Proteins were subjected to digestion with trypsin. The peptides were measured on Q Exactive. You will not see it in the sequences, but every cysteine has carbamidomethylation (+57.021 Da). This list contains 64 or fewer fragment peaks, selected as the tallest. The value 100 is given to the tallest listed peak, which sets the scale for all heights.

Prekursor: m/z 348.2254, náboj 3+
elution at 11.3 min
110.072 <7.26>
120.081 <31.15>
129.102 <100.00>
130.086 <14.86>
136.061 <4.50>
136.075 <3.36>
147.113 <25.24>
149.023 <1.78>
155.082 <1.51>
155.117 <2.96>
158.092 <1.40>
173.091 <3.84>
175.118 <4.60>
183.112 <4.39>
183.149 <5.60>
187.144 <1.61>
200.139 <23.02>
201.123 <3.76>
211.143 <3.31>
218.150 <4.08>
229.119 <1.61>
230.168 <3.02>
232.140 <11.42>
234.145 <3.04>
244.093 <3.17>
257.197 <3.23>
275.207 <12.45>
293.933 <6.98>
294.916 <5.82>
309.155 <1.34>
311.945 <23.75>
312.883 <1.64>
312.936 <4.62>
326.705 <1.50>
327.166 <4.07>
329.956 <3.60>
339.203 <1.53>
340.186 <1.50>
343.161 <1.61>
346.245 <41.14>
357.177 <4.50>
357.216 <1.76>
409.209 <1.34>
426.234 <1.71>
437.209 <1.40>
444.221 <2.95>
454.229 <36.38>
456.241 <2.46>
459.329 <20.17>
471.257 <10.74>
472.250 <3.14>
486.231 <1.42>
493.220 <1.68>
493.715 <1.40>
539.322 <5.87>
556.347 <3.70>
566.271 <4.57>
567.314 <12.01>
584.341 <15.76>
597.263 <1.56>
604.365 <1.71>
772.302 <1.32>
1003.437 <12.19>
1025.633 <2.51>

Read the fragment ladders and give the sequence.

The precursor sits at m/z 348.2254 with charge 3+, so the neutral mass is 1041.654 Da.

y series from the C-terminal end, starting value H2O + H+ (19.018):
y1 147.113: +128.095 = K
y2 275.207: +128.094 = K
y3 346.245: +71.038 = A
y4 459.329: +113.084 = L/I
Subtract the last y ion from the whole peptide (MH+): 583.33 = unidentified residues

b ions, from the N-terminus, starting at a proton (1.007):
b? 357.216: +356.209 = unidentified residues
b? 471.257: +114.041 = N
b? 584.341: +113.084 = L/I

From these steps alone: [gap 356.209]NLLAKK. L = Leu or Ile.

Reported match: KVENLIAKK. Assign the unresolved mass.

KVE accounts for the 356.209 gap (calc. 356.206).
Whole peptide: calculated 1041.655 Da, measured 1041.654.

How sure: 0.99
Assignments: 129.102 = y1-H2O, 346.245 = y3, 454.229 = b4-NH3, 147.113 = y1, 459.329 = y4, 584.341 = b5, 130.086 = y1-NH3, 275.207 = y2, 567.314 = b5-NH3, 471.257 = b4, 357.177 = int ENL, 556.347 = a5, 211.143 = b2-NH3, 257.197 = y2-H2O, 230.168 = y4++, 357.216 = b3, 343.161 = int VEN, 339.203 = b3-H2O, 340.186 = b3-NH3